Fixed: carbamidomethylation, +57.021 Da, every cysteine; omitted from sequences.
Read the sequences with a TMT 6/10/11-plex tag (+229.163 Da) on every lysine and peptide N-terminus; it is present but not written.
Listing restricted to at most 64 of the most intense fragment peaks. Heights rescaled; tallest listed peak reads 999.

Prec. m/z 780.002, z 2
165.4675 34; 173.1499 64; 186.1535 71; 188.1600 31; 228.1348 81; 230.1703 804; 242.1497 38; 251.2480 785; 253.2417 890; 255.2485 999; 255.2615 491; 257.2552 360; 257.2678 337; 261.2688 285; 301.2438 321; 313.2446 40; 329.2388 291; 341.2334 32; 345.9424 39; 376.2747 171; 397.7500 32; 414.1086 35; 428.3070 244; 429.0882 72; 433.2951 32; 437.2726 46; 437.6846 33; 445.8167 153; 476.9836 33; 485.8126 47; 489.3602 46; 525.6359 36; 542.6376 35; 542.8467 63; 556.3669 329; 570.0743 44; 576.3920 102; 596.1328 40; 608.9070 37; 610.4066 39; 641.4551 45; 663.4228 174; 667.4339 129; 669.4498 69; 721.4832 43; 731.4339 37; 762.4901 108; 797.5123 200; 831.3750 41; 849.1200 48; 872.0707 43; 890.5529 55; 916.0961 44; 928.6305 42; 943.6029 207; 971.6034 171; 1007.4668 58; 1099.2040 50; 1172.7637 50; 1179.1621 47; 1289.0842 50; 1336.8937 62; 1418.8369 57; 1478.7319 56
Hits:
  VVQLQVSSLK (99%)
Mods: only the fixed ones
Molecular formula: C65[13C]8H129N15[15N]2O19
Theoretical neutral mass: 1557.9860 Da
Intensity explained: 31%
Bonds covered: 9 of 9
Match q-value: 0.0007
Taxon: Cyprinodon variegatus
Ion assignments:
165.4675 34 ?; 173.1499 64 ?; 186.1535 71 ?; 188.1600 31 ?; 228.1348 81 ?; 230.1703 804 cleaved tag; 242.1497 38 ?; 251.2480 785 ?; 253.2417 890 ?; 255.2485 999 ?; 255.2615 491 ?; 257.2552 360 ?; 257.2678 337 ?; 261.2688 285 ?; 301.2438 321 a1; 313.2446 40 ?; 329.2388 291 b1; 341.2334 32 ?; 345.9424 39 ?; 376.2747 171 y1; 397.7500 32 ?; 414.1086 35 ?; 428.3070 244 b2; 429.0882 72 ?; 433.2951 32 ?; 437.2726 46 ?; 437.6846 33 ?; 445.8167 153 ?; 476.9836 33 ?; 485.8126 47 ?; 489.3602 46 y2; 525.6359 36 ?; 542.6376 35 ?; 542.8467 63 ?; 556.3669 329 b3; 570.0743 44 ?; 576.3920 102 y3; 596.1328 40 ?; 608.9070 37 ?; 610.4066 39 ?; 641.4551 45 a4; 663.4228 174 y4; 667.4339 129 ?; 669.4498 69 b4; 721.4832 43 ?; 731.4339 37 ?; 762.4901 108 y5; 797.5123 200 b5; 831.3750 41 ?; 849.1200 48 ?; 872.0707 43 ?; 890.5529 55 y6; 916.0961 44 ?; 928.6305 42 ?; 943.6029 207 ?; 971.6034 171 ?; 1007.4668 58 ?; 1099.2040 50 ?; 1172.7637 50 ?; 1179.1621 47 ?; 1289.0842 50 ?; 1336.8937 62 ?; 1418.8369 57 ?; 1478.7319 56 ?

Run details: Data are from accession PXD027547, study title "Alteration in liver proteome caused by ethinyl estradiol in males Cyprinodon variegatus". The sample comes from Cyprinodon variegatus. Experimental condition: run type: fraction series; material: liver; sex: male; TMT mix: 5 ethinyl estradiol 100 ng/L pools and 5 solvent control (DMSO) pools; time: 7 days exposure. Protease for the digest: trypsin. MS used: LTQ Orbitrap Elite.